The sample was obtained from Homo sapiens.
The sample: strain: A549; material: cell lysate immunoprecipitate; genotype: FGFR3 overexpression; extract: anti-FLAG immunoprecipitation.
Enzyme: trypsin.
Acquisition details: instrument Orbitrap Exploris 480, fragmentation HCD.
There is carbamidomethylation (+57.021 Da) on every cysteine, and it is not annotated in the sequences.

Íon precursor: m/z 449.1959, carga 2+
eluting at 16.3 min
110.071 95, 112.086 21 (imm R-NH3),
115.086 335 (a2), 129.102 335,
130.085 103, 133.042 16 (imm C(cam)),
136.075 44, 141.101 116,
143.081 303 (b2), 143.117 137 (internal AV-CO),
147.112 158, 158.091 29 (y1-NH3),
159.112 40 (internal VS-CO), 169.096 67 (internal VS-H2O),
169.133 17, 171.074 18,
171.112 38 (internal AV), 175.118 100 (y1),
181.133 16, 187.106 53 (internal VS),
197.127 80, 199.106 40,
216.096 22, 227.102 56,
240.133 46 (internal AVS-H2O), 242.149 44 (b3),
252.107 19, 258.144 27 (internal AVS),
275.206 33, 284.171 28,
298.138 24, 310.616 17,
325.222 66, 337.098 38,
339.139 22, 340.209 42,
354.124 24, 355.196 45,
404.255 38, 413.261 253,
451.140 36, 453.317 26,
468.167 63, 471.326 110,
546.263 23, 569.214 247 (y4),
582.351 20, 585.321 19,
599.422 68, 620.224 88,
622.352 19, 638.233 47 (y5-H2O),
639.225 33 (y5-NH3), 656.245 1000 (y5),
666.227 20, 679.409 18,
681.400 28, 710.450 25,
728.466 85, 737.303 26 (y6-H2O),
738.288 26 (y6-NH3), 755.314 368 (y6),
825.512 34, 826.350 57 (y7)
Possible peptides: {"AAVSSM(ox)CR": "very strong"}
Modifications: oxidation on M6
Formula: C33H60N12O13S2
Calculated monoisotopic mass: 896.3844 Da
Bond coverage: 5 of 7
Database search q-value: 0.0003
Protein match: Interleukin-5 receptor subunit alpha (IL5RA, Q01344)
Residues: 310-317
Observed mass: 896.377 Da
Residues whose order the peaks leave open: S5-C7